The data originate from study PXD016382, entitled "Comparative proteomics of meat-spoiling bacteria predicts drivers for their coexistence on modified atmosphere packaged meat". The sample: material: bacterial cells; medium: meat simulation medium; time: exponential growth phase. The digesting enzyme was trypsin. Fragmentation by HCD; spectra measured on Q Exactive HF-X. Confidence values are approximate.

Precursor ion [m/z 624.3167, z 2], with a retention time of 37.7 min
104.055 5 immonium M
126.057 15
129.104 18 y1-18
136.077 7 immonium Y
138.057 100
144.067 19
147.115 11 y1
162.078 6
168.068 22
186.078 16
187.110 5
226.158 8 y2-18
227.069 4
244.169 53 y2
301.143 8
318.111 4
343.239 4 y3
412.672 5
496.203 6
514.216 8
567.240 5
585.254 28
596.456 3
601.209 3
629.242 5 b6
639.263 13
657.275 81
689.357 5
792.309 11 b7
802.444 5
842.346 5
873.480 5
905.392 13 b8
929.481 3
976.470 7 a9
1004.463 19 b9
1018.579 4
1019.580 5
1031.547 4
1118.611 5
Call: M(ox)QD(-h2o)QGAYLVPK - 80% / anything else - 20%